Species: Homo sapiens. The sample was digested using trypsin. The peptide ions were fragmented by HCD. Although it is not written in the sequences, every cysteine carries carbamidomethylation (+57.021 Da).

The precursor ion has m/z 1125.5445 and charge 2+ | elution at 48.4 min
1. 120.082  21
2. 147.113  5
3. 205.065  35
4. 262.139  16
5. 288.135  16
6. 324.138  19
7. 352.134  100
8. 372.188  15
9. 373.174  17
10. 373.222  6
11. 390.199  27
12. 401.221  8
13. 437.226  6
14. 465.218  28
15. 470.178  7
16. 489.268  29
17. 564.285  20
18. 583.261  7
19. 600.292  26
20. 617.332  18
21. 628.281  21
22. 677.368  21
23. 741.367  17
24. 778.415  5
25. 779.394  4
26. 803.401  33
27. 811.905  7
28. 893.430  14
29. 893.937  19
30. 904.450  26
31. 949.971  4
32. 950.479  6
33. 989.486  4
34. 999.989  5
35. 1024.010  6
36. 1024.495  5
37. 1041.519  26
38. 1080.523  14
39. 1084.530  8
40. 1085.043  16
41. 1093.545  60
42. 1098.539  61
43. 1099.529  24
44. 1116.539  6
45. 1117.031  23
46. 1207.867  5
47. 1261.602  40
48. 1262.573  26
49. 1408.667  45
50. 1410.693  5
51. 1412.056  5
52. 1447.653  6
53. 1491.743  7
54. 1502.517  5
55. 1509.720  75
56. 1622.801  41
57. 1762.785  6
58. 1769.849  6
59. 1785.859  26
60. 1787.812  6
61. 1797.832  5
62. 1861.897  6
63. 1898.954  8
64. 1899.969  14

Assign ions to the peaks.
[(120.08, "imm. F"), (147.11, "y1+"), (205.07, "b2+"), (262.14, "y2+"), (288.14, "b3-CH4SO+"), (324.14, "a3+"), (352.13, "b3+"), (372.19, "y3-H2O+"), (373.17, "y3-NH3+"), (390.20, "y3+"), (401.22, "b4-CH4SO+"), (437.23, "a4+"), (465.22, "b4+"), (489.27, "y4+"), (564.29, "b5-CH4SO+"), (600.29, "y5-NH3+"), (617.33, "y5+"), (628.28, "b5+"), (677.37, "b6-CH4SO+"), (741.37, "b6+"), (778.42, "b7-CH4SO+"), (803.40, "y6+"), (811.91, "y13++"), (893.43, "y14++"), (893.94, "y14++ M+1"), (904.45, "y7+"), (949.97, "y15++"), (950.48, "y15++ M+1"), (989.49, "b8+"), (1024.50, "y8-NH3+"), (1041.52, "y8+"), (1080.52, "y9-H2O+"), (1093.55, "prec-CH4SO++"), (1098.54, "y9+"), (1116.54, "prec-H2O++"), (1117.03, "prec-NH3++"), (1261.60, "y10+"), (1408.67, "y11+"), (1447.65, "b12+"), (1509.72, "y12+"), (1622.80, "y13+"), (1785.86, "y14+"), (1898.95, "y15+"), (1899.97, "y15+ M+1")]

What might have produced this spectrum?
M(+15.99)GFLYLTFYGHTWQVQDK
Certainty: 0.99

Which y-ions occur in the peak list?
y1, y2, y3, y4, y5, y6, y7, y8, y9, y10, y11, y12, y13, y14 and y15.

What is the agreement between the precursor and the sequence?
The expected m/z is 1125.5381, making the error +5.7 ppm.